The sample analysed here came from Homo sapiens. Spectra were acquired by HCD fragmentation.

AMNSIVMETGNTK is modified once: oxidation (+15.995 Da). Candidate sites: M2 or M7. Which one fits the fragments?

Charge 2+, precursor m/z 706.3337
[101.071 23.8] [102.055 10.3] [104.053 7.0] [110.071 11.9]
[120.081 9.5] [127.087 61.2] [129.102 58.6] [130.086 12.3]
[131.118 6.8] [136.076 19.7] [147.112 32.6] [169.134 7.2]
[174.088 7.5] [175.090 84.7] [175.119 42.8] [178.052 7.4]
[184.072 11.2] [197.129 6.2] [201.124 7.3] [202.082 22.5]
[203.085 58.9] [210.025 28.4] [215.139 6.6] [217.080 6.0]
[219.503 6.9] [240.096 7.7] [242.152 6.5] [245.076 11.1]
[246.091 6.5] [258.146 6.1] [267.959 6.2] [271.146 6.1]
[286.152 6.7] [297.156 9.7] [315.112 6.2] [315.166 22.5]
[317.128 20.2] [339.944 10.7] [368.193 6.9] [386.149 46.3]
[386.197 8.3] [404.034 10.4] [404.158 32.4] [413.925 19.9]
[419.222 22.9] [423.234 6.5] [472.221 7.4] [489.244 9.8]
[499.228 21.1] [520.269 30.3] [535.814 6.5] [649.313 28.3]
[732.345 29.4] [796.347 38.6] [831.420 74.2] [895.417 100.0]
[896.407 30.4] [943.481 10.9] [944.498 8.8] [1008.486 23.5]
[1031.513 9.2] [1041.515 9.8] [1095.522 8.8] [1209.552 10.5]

Modification site M7, peptide AMNSIVM(ox)ETGNTK. The modification must be on M7, not on M2, to fit b2 at 203.085, y7 at 796.347 and y8 at 895.417.

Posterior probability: 99%
Identified fragments:
- y1, 147.112
- y4, 419.222
- y5, 520.269
- y6, 649.313
- y7, 796.347
- y8, 895.417
- y9, 1008.486
- y10, 1095.522
- b2, 203.085
- b3, 317.128
- b4, 404.158
- y1-H2O, 129.102
- y1-NH3, 130.086
- y7-CH4SO, 732.345
- y8-CH4SO, 831.420
- y9-CH4SO, 944.498
- b4-H2O, 386.149
- b5-H2O, 499.228
- a2, 175.090
- NS-CO internal, 174.088
- NS-H2O internal, 184.072
- SI internal, 201.124
- NS internal, 202.082
- MN internal, 246.091
- NSI-H2O internal, 297.156
- NSI internal, 315.166
- immonium E, 102.055
- immonium M, 104.053